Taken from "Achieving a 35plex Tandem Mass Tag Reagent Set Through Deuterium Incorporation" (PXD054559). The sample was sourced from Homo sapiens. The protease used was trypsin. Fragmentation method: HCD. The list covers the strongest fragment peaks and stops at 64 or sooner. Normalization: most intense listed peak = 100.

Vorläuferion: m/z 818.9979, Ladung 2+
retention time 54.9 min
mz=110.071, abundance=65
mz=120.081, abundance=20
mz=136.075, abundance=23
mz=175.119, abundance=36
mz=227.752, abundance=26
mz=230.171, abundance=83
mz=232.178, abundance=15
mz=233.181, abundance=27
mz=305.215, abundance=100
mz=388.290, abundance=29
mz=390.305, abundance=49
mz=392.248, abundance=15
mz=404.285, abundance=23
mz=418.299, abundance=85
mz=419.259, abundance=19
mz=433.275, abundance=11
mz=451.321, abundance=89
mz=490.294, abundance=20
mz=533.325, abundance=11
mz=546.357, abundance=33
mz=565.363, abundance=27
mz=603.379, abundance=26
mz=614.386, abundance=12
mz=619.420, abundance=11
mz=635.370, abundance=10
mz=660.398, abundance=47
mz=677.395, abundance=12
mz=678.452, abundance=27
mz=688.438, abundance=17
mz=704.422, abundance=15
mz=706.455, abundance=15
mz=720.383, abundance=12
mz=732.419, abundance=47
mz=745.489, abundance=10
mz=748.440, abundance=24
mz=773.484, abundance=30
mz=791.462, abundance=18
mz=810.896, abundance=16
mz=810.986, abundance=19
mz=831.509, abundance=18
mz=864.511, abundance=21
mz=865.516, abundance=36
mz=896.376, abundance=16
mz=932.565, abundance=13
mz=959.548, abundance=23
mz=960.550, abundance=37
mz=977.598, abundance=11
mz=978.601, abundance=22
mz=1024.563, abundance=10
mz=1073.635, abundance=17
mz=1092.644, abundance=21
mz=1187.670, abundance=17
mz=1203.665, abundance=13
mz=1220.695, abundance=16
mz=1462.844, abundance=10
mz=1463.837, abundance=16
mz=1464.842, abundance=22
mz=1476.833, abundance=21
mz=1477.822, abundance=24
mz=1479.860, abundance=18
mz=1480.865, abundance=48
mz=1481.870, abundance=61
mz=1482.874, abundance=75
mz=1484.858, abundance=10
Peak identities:
451.321,y1
565.363,y2
678.452,y3
864.511,y5
977.598,y6
418.299,b1
546.357,b2
660.398,b3
773.484,b4
959.548,b6
1073.635,y7-H2O
390.305,a1
745.489,a4
305.215,tag ion
First choice: [TMTpro]-LQNLGELNK[TMTpro] (99%)
Modified residues: a TMTpro tag on the N-terminus and a TMTpro tag on K9 | Formula: C60[13C]14H127N15[15N]4O21 | Calculated monoisotopic mass: 1635.9805 Da | Precursor mass error: +0.5 ppm | Backbone bonds with an ion: 7 of 8 | Species: Homo sapiens